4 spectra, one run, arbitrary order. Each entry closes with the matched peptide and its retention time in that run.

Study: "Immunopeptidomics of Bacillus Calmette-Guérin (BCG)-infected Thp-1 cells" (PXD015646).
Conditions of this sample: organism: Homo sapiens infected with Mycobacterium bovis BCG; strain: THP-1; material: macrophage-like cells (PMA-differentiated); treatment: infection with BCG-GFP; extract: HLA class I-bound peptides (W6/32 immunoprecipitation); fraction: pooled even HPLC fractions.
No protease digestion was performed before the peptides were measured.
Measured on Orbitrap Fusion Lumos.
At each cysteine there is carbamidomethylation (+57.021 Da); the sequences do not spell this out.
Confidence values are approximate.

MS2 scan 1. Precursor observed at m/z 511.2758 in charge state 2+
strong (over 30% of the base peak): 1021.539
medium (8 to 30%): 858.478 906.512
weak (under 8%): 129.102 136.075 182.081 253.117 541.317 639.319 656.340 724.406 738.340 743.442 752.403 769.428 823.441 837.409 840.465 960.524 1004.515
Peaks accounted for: prec (1021.539), y7 (906.512), b5 (656.340), b7-NH3 (823.441), b6-NH3 (752.403), b5-NH3 (639.319), y1 (182.081), b7 (840.465), b4 (541.317), b6 (769.428), y2 (253.117), immonium Y (136.075)
Call: DLRRDIAY (confidence 99%)
RT: 43.7 min

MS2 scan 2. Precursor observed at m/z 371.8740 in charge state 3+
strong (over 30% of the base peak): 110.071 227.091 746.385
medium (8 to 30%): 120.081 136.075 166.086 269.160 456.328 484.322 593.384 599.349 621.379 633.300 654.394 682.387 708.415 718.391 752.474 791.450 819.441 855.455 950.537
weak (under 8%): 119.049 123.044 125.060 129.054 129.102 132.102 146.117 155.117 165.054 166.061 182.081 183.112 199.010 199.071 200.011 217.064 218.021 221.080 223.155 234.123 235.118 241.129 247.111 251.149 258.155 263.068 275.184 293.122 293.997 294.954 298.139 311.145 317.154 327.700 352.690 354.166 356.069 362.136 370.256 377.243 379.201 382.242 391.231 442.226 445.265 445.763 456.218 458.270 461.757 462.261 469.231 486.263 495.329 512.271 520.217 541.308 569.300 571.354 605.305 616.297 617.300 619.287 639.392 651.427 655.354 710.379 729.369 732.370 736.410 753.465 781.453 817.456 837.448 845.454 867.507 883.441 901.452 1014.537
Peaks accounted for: immonium H (110.071), y6 (752.474), y2 (269.160), internal-TRIL (484.322), y8-CH4SO (950.537), y7 (867.507), y8 (1014.537), internal-M[+15.9949]DTR (520.217), b5 (619.287), y1 (132.102), b7-CH4SO (781.453), y2-H2O (251.149), b7 (845.454), b6 (732.370), internal-DTRI (486.263), y3 (382.242), a7 (817.456), b2 (247.111), b2-CH4SO (183.112), y4 (495.329), b3-CH4SO (298.139), b3 (362.136), y5 (651.427)
Call: VM[+15.9949]DTRILHI (confidence 99%)
RT: 46.0 min

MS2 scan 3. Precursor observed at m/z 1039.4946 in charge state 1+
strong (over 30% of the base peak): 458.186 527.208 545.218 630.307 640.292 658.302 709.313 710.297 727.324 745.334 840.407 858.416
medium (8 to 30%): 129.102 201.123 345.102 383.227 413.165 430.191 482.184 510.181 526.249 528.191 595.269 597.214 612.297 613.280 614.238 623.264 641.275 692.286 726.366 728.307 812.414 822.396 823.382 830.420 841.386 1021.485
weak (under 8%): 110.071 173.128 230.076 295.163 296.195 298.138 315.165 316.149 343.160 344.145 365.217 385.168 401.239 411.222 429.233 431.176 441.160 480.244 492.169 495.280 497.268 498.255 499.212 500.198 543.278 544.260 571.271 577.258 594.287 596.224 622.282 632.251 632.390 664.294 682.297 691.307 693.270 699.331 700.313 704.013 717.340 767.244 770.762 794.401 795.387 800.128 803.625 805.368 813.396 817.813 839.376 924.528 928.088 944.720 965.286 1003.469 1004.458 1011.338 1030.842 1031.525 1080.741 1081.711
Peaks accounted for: b5 (545.218), b7-H2O (727.324), b6 (658.302), b5-H2O (527.208), b7 (745.334), b8-H2O (840.407), b6-H2O (640.292), a6 (630.307), b8 (858.416), internal-LNDD (458.186), b4 (430.191), internal-NDD (345.102), b6-NH3 (641.275), b7-NH3 (728.307), b5-NH3 (528.191), b8-NH3 (841.386), a8 (830.420), b4-NH3 (413.165), b2 (201.123), prec-H2O (1021.485), internal-ND (230.076), b3 (315.165), y4 (495.280), a7 (717.340), y7 (839.376), internal-DDIS (431.176), a2 (173.128), internal-LND (343.160), internal-DIS (316.149), internal-DISL (429.233), internal-DDI (344.145), internal-DIS-H2O (298.138), y2 (295.163)
Call: SLNDDISLY (confidence 99%)
RT: 78.2 min

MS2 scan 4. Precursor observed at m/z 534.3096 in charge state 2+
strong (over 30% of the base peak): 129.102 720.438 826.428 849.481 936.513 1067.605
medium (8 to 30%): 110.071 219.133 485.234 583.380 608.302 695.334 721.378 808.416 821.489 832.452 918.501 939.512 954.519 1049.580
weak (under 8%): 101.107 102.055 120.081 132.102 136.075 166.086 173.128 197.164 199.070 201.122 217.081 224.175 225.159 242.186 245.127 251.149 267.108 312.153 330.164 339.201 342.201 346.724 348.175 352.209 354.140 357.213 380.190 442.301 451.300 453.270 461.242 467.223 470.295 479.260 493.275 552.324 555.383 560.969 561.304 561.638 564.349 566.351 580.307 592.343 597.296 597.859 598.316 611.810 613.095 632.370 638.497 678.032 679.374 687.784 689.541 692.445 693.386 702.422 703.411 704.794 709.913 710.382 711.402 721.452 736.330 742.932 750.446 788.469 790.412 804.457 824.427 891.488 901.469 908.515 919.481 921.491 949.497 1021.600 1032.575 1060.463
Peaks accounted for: prec (1067.605), b7 (849.481), b6 (720.438), b8 (936.513), y7 (826.428), y8 (939.512), y4 (485.234), b5 (583.380), immonium H (110.071), a7 (821.489), b7-NH3 (832.452), y2 (219.133), y7-H2O (808.416), b8-H2O (918.501), y1 (132.102), y6 (711.402), internal-HE (267.108), internal-DLIH (479.260), y5 (598.316), b6-NH3(2+) (352.209), a6 (692.445), y4-H2O (467.223), a5 (555.383), b2 (242.186), b8-NH3 (919.481), b4 (470.295), a8 (908.515), b3 (357.213), y3-H2O (330.164), immonium E (102.055), y2-H2O (201.122), b6-NH3 (703.411), y6-H2O (693.386), internal-IHE (380.190), y5-H2O (580.307), b5-NH3 (566.351), internal-LDL (342.201), a4 (442.301), internal-IH (251.149), internal-HES (354.140), b2-NH3 (225.159), internal-LIHE (493.275), internal-ES (217.081), internal-ES-H2O (199.070), b4-NH3 (453.270), b2-H2O (224.175), a1 (101.107), y3 (348.175), b6-H2O (702.422), b3-H2O (339.201)
Call: KLDLIHESI (confidence 99%)
RT: 53.7 min